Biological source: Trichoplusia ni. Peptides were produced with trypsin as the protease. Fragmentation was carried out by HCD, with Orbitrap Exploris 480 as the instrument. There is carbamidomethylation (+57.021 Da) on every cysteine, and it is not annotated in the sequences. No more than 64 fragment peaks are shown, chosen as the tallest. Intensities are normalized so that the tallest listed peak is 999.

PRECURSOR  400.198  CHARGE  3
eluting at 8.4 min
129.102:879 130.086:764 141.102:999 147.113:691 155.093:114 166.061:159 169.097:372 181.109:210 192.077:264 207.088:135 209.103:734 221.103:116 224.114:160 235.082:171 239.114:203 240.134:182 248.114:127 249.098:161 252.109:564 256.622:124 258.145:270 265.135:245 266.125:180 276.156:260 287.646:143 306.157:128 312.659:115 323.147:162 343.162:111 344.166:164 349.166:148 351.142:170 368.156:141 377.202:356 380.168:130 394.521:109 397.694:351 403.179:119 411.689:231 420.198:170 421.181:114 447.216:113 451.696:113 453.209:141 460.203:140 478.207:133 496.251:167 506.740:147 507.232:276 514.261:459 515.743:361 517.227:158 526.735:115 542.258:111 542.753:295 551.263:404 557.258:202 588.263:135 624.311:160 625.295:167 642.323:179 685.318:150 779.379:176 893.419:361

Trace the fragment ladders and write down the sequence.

The precursor m/z of 400.198 at charge 3+ translates to a neutral mass of 1197.572 Da.

Beginning at water plus a proton (19.018), read the y ions from the C-terminus:
y1 147.113: +128.095 = K
y2 276.156: +129.043 = E
y3 377.202: +101.046 = T
y4 514.261: +137.059 = H
y5 642.323: +128.062 = Q
y6 779.379: +137.056 = H
y7 893.419: +114.040 = N
Whole peptide (MH+) minus the last y ion: 305.16 = a gap that this step does not resolve

b ions, from the N-terminus, starting at a proton (1.007):
b2 169.097: +168.090 = a gap that fits A + P (order open)
b3 306.157: +137.060 = H
b4 420.198: +114.041 = N
b5 557.258: +137.060 = H
b6 685.318: +128.060 = Q

That gives {168.090}HNHQHTEK; these steps do not settle the rest.

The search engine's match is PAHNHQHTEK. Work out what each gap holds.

The gap of 168.090 is PA, calculated 168.090.
Calculated mass 1197.564 Da; observed 1197.572 Da.

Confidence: 90%
Fragment assignments: 147.113 = y1 +K, 276.156 = y2 +E, 377.202 = y3 +T, 514.261 = y4 +H, 642.323 = y5 +Q, 779.379 = y6 +H, 893.419 = y7 +N, 447.216 = y7^2, 515.743 = y8^2 +H, 344.166 = y8^3, 551.263 = y9^2 +A, 169.097 = b2 +PA, 306.157 = b3 +H, 420.198 = b4 +N, 557.258 = b5 +H, 685.318 = b6 +Q, 343.162 = b6^2, 411.689 = b7^2 +H, 526.735 = b9^2 +TE, 129.102 = y1-H2O, 130.086 = y1-NH3, 258.145 = y2-H2O, 496.251 = y4-H2O, 624.311 = y5-H2O, 625.295 = y5-NH3, 312.659 = y5-H2O^2, 506.740 = y8-H2O^2, 507.232 = y8-NH3^2, 542.258 = y9-H2O^2, 542.753 = y9-NH3^2, 453.209 = b8-H2O^2, 141.102 = a2, 394.521 = prec-NH3^3, 181.109 = internal AH-CO, 209.103 = internal AH, 221.103 = internal HT-H2O, 224.114 = internal HN-CO, 239.114 = internal HT, 252.109 = internal HN, 266.125 = internal HQ, 323.147 = internal AHN, 368.156 = internal HTE, 380.168 = internal NHQ, 460.203 = internal AHNH, 517.227 = internal HNHQ